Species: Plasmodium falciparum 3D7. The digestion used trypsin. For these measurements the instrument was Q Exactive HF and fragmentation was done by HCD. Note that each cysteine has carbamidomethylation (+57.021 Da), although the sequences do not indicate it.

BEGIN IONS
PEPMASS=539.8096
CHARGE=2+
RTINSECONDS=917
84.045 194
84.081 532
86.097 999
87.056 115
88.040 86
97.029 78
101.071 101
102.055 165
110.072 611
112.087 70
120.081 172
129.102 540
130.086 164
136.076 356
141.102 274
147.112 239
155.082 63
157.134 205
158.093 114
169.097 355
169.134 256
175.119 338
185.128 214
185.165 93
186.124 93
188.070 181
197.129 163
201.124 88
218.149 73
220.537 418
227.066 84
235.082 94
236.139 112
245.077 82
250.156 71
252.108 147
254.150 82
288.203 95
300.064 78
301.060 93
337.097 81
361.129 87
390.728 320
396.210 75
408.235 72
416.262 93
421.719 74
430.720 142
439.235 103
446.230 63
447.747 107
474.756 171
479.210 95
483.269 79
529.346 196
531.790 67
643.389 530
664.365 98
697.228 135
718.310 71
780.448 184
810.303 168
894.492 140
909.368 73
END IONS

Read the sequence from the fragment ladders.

Charge 2+ and m/z 539.8096 put the neutral mass of the precursor at 1077.605 Da.

Starting from water plus a proton (19.018), the y series reads from the C-terminus:
y1 175.119: +156.101 = R
y2 288.203: +113.084 = L/I
y3 416.262: +128.059 = Q
y4 529.346: +113.084 = L/I
y5 643.389: +114.043 = N
y6 780.448: +137.059 = H
y7 894.492: +114.044 = N
Subtracting the last y ion from MH+: 184.12 = maybe A + L/I; order not shown

What the steps support is (184.12 Da)NHNLQLR; they leave the rest open. Leu and Ile weigh the same, so both are written L.

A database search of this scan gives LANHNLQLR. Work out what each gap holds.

184.12: LA, 184.121 by calculation
Whole peptide: calculated 1077.604 Da, measured 1077.605.

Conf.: high
Assigned peaks: y1 = 175.119; y2 = 288.203; y3 = 416.262; y4 = 529.346; y5 = 643.389; y6 = 780.448; y6(2+) = 390.728; y7 = 894.492; y7(2+) = 447.747; y8(2+) = 483.269; b2 = 185.128; b7(2+) = 396.210; y1-NH3 = 158.093; y7-NH3(2+) = 439.235; y8-NH3(2+) = 474.756; a2 = 157.134; Imm-Q-NH3 = 84.045; Imm-L/I = 86.097; Imm-N = 87.056; Imm-Q = 101.071; Imm-H = 110.072; Imm-R-NH3 = 112.087